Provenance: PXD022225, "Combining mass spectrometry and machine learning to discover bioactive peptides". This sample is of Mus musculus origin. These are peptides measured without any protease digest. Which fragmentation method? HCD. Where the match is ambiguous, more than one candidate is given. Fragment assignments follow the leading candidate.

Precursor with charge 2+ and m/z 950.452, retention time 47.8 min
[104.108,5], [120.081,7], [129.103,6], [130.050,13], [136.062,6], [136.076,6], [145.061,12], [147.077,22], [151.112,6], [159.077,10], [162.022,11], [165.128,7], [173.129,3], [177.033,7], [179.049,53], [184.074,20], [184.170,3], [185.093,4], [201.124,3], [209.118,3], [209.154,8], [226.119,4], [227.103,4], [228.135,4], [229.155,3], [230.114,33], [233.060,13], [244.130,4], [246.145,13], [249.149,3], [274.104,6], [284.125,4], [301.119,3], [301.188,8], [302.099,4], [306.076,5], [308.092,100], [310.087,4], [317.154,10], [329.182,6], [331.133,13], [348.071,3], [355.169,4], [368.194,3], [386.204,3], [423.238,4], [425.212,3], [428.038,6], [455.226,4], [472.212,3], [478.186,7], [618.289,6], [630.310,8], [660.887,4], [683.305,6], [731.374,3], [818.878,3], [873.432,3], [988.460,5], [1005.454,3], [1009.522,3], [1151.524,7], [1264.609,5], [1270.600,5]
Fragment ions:
y1-17 130.050
imm Y 136.076
y1 147.077
b2 159.077
internal VGS-18 226.119
y2-18 228.135
b3 230.114
internal VGS 244.130
y2 246.145
internal PEG 284.125
a4 301.188
b4 329.182
b5-18 368.194
b5 386.204
b6-18 455.226
b7-18 618.289
y6 630.310
b8-18 731.374
b16-18^2 818.878
y8 873.432
y9 988.460
y10 1151.524
y11 1264.609
b12 1270.600
Best hit: TGAVGSYIYDKDPEGTVQ
Assignment confidence: very high, 99%
Modifications: none
Molecular formula: C83H126N20O31
Calculated monoisotopic mass: 1898.8898 Da
Cleavages seen: 11 of 17
Protein's organism: Mus musculus